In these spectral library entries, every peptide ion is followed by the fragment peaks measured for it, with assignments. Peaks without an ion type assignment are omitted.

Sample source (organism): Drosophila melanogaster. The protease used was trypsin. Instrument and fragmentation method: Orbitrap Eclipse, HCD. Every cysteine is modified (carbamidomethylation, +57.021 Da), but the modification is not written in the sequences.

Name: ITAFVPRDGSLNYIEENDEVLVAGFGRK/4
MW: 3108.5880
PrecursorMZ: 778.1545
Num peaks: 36
187.144 56 a2
197.128 49 b2-H2O
215.139 54 b2
219.113 19 int AF
268.166 38 b3-H2O
318.183 10 y6²⁺
320.161 21 int TAF
419.229 14 int TAFV
507.304 11 y4
564.325 58 y5
635.362 100 y6
652.850 11 y12²⁺
717.374 19 y13²⁺
734.430 68 y7
772.890 11 y14-H2O²⁺
773.394 13 y14-H2O²⁺ iso1
781.893 52 y14²⁺
838.434 34 y15²⁺
847.513 82 y8
860.100 29 y23³⁺
893.122 11 y24³⁺
893.456 21 y24³⁺ iso1
919.965 11 y16²⁺
942.145 23 y25³⁺
946.582 31 y9
965.825 51 y26³⁺
999.505 42 y27³⁺
1044.546 14 b10
1075.624 26 y10
1190.650 23 y11
1271.671 17 b12
1289.650 11 y23²⁺
1304.694 26 y12
1433.737 23 y13
1434.734 30 b13
1562.779 35 y14
Probability: 99%

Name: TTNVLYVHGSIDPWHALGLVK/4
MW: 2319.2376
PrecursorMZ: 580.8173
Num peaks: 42
159.092 23 immonium W
175.108 84 a2
185.092 20 b2-H2O
185.165 12 int VL-CO
186.123 68 int NV-CO
203.102 53 b2
213.159 12 int VL
214.118 35 int NV
216.098 26 int TN
237.134 19 int VH
246.181 24 y2
249.159 42 int LY-CO
256.144 15 int PW-CO
277.155 22 int LY
284.140 13 int PW
299.136 12 b3-H2O
315.167 15 int TNV
317.145 21 b3
327.203 21 int NVL
369.237 35 y7²⁺
400.197 13 int YVH
416.287 15 y4
462.273 12 y8²⁺
490.265 13 int NVLY
510.611 20 y14³⁺
510.803 100 y9²⁺
513.281 14 int LYVH
529.370 23 y5
597.988 12 y16³⁺
600.407 59 y6
635.683 20 y17³⁺
696.884 36 y13²⁺
737.466 92 y7
765.414 60 y14²⁺
765.914 62 y14²⁺ iso1
814.948 17 y15²⁺
896.478 26 y16²⁺
953.019 23 y17²⁺
953.522 32 y17²⁺ iso1
1020.595 50 y9
1135.633 13 y10
1392.763 20 y13
Probability: 99%

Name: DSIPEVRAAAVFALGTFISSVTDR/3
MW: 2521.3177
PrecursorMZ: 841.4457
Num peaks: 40
175.118 24 y1
203.066 5 b2
219.112 5 int FA
247.143 4 int VF
298.140 15 b3-H2O
316.150 7 b3
318.179 4 int AVF
348.193 4 int FIS
391.193 10 y3
490.261 10 y4
505.767 9 b10²⁺
555.300 9 b11²⁺
577.293 25 y5
589.318 4 y11-H2O²⁺
628.835 8 b12²⁺
664.326 65 y6
777.408 72 y7
924.474 44 y8
939.483 7 b9
941.515 14 y18²⁺
991.049 5 y19²⁺
1010.522 27 b10
1025.523 34 y9
1064.534 32 y10-H2O
1082.545 100 y10
1095.083 17 y21-H2O²⁺
1104.090 17 y21²⁺
1109.590 61 b11
1177.621 12 y11-H2O
1195.628 20 y11
1248.652 8 y12-H2O
1256.660 19 b12
1266.670 11 y12
1299.698 9 a13
1327.697 44 b13
1395.723 7 y13-H2O
1440.781 8 b14
1441.782 8 b14 iso1
1497.803 6 b15
1580.827 6 b16-H2O
Probability: 99%